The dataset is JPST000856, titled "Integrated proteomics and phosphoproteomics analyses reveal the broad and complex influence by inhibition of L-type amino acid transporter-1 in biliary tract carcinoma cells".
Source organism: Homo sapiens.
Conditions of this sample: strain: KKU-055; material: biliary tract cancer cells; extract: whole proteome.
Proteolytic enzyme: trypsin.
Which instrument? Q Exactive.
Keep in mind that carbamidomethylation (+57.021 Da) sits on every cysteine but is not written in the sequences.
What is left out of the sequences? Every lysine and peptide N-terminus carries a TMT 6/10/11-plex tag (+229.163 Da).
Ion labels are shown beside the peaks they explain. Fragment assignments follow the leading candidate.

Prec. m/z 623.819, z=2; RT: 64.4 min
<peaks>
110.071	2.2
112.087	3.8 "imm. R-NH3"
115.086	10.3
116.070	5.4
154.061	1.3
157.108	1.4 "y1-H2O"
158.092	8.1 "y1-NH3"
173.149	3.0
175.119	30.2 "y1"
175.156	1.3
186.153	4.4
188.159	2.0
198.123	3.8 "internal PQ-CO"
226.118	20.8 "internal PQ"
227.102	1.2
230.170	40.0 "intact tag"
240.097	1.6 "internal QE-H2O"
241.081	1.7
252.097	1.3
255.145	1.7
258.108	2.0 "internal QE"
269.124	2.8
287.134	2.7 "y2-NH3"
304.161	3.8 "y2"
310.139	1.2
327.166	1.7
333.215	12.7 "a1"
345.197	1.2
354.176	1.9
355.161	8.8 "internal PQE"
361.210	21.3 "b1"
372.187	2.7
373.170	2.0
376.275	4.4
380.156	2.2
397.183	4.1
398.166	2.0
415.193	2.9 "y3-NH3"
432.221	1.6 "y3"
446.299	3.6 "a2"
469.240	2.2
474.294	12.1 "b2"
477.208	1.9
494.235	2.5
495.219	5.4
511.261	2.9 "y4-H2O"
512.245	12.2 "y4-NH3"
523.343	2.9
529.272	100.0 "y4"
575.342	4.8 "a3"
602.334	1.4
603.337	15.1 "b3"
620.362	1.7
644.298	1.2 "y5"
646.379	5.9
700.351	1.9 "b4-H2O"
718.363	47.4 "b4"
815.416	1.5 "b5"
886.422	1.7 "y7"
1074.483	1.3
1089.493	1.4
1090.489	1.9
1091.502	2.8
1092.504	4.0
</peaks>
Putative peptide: MLEDPQER
How sure: high
Modifications: only the fixed ones
Molecular formula: C49[13C]4H88N13[15N]O18S
Calculated monoisotopic mass: 1245.6226 Da
Intensity explained: 79%
Bonds covered: 7 of 7
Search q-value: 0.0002
From protein: Probable ATP-dependent RNA helicase DDX23 (DDX23, Q9BUQ8)
Location: 205-212